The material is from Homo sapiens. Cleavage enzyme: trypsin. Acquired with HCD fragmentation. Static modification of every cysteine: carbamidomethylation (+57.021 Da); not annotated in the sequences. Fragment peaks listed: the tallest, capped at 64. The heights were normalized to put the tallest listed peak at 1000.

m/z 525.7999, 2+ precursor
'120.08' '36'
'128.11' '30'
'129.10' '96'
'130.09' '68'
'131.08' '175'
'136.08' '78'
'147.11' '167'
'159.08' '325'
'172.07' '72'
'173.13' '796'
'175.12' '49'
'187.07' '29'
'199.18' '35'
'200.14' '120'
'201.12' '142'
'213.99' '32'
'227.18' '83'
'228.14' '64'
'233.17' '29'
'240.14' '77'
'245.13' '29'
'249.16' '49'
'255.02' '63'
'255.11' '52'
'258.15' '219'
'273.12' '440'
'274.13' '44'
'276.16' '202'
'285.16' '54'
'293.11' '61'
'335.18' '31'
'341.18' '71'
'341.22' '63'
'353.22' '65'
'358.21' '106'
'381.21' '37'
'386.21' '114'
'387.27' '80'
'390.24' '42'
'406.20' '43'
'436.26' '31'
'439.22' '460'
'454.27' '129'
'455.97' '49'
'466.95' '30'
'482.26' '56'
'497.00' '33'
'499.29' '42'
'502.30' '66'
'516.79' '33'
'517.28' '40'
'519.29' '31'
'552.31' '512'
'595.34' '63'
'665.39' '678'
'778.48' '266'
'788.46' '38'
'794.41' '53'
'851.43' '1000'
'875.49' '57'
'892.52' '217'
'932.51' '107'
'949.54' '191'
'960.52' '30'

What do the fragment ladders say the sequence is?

Precursor (2+) at m/z 525.7999: neutral mass 1049.585 Da.

y ladder as read from the C-terminus, with water plus a proton (19.018) as the base:
y1 147.11: +128.09 = K
y2 276.16: +129.05 = E
y3 439.22: +163.06 = Y
y4 552.31: +113.09 = L/I
y5 665.39: +113.08 = L/I
y6 778.48: +113.09 = L/I
y7 892.52: +114.04 = N
y8 949.54: +57.02 = G
MH+ - last y ion: 101.05 = T

Stepping through the b ions from the N-terminus, beginning from a proton (1.007):
b2 159.08: +158.07 = a gap that may be A + S, or G + T (this step gives no order)
b3 273.12: +114.04 = N
b4 386.21: +113.09 = L/I
b5 499.29: +113.08 = L/I

Result: TGNLLLYEK, 1049.576 Da (calculated). The ladders do not distinguish L from I.

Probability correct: 0.99
Assignments: y1-H2O (129.10), y1-NH3 (130.09), a2 (131.08), immonium Y (136.08), y1 (147.11), b2 (159.08), int. GN (172.07), int. LL-CO (199.18), int. NL-CO (200.14), int. LL (227.18), int. NL (228.14), a3 (245.13), b3-H2O (255.11), y2-H2O (258.15), b3 (273.12), y2 (276.16), int. GNL (285.16), int. YE (293.11), int. NLL (341.22), a4 (358.21), b4 (386.21), int. LLY (390.24), int. LYE (406.20), y3 (439.22), b5-NH3 (482.26), b5 (499.29), prec-H2O++ (516.79), prec-NH3++ (517.28), int. LLYE (519.29), y4 (552.31), y5 (665.39), y6 (778.48), y7-NH3 (875.49), y7 (892.52), y8-NH3 (932.51), y8 (949.54)